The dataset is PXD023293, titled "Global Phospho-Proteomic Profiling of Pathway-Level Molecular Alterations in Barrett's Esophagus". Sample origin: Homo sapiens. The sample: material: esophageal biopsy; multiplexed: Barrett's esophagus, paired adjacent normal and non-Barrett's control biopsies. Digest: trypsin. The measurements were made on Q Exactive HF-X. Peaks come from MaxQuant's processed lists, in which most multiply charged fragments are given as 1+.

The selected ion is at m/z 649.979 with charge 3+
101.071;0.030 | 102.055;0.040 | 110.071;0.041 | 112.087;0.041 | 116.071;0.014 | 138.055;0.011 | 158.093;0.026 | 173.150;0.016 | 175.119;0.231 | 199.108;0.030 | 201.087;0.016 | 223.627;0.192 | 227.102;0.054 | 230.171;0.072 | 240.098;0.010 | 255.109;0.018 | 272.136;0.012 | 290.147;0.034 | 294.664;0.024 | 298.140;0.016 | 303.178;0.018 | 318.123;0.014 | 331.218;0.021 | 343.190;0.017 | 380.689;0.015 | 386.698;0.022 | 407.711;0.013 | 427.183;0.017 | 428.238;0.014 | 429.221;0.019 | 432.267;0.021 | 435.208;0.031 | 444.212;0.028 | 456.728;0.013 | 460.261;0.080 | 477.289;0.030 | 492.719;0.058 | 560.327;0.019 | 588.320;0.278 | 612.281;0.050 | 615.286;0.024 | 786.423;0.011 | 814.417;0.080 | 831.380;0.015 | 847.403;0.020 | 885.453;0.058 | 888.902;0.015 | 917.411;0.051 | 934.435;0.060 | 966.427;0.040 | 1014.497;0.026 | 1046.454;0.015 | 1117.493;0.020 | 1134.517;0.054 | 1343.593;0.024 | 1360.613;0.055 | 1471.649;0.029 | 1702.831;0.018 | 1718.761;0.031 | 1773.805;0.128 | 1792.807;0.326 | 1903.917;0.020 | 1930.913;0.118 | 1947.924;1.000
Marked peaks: y1 +R (175.12) | y2 +D (290.15) | y3 2+ +R (223.63) | y6 2+ +QAD (380.69) | y7 +S (847.40) | y8 +S (934.44) | y10 +AE (1134.52) | y12 +PE (1360.61) | b1 +[TMT6plex]-T (331.22) | b2 +E (460.26) | b3 +Q (588.32) | b5 +PE (814.42) | b6 +A (885.45) | b7 +E (1014.50) | b14 (1773.81) | y1-NH3 (158.09) | y2-H2O (272.14) | y3-H2O (428.24) | y3-NH3 (429.22) | y5-NH3 (615.29) | y8-NH3 (917.41) | y9-NH3 (1046.45) | y10-NH3 (1117.49) | y12-NH3 (1343.59) | y13-NH3 (1471.65) | a2 (432.27) | a3 (560.33) | a5 (786.42) | p (1947.92) | int. PE-CO (199.11) | int. EA (201.09) | int. PE (227.10) | int. PEA (298.14) | int. PEAE (427.18) | Imm-Q (101.07) | Imm-E (102.06) | Imm-R-NH3 (112.09) | tag ion (230.17)
Peptide matches:
1. [TMT6plex]-TEQPEAESSQADRDR (almost certain, 99%)
Modifications: a TMT 6/10/11-plex tag on the N-terminus
Formula: C74[13C]4H127N24[15N]O33
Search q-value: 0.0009
From protein: Ankyrin-1 (ANK1, P16157)
Measured neutral mass: 1946.915 Da